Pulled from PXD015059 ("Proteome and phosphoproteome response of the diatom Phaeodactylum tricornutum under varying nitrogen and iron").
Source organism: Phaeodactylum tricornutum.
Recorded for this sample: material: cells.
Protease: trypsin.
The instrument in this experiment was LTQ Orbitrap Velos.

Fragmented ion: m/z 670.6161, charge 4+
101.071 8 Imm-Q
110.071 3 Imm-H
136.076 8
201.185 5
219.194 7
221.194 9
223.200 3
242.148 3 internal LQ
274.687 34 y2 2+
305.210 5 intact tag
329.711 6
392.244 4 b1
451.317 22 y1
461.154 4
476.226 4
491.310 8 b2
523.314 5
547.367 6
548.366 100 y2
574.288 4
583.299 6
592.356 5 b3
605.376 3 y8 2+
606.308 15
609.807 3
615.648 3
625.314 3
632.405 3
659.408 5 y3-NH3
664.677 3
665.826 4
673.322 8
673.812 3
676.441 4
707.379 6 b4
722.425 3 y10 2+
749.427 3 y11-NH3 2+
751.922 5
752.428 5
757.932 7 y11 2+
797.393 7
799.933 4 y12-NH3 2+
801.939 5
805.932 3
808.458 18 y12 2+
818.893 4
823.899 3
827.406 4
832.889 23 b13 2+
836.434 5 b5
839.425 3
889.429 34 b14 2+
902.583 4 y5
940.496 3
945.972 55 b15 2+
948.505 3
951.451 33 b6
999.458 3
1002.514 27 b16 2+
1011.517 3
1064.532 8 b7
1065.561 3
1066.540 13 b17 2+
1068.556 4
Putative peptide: (itraq8)-SVTDEDLTAM(diox)AGHILLQPK(itraq8)
Estimated probability: 85%
Alternatives: other (prob. 15%)
Modified residues: an iTRAQ 8-plex tag on the N-terminus, dioxidation on M10 and an iTRAQ 8-plex tag on K19 | Chemical formula: C102[13C]14H195N29[15N]2O38S | Precursor error: -2.1 ppm | Explained intensity: 71% | Backbone bonds with an ion: 16 of 18 | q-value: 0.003 | From protein: Photosystem II extrinsic protein V (psbV, A0T0C6) | Stretches of unproven order: M10-A11, G12-H13